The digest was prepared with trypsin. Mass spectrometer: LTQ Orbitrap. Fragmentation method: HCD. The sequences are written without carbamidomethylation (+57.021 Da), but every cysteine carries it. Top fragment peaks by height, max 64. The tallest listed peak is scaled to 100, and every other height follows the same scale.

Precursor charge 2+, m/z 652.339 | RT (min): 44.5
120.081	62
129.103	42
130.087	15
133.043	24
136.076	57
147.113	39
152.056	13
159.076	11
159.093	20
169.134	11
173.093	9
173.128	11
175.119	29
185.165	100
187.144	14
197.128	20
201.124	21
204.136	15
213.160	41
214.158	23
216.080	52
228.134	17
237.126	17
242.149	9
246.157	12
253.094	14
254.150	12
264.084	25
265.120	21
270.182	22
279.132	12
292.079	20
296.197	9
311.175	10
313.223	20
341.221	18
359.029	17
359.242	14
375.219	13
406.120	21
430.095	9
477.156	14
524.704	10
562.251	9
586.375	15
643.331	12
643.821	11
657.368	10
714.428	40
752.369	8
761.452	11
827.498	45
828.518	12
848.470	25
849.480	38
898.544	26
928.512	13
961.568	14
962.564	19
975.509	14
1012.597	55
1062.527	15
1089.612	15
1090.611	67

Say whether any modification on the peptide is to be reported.
None to report.

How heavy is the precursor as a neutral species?
1302.663 Da, calculated as (m/z − 1.00728) × 2.

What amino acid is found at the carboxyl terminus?
Residue: arginine (R).

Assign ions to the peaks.
175.119: y1 +R
246.157: y2 +A
359.242: y3 +L
586.375: y5 +QV
714.428: y6 +Q
827.498: y7 +L
898.544: y8 +A
1012.597: y9 +N
292.079: b2 +CM
406.120: b3 +N
477.156: b4 +A
133.043: a1
264.084: a2
643.331: prec-H2O 2+
643.821: prec-NH3 2+
341.221: int. QVL

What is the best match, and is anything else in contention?
CMNALQQVLAR (prob. 99%)

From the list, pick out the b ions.
b2, b3 and b4.

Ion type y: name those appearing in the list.
y1, y2, y3, y5, y6, y7, y8 and y9.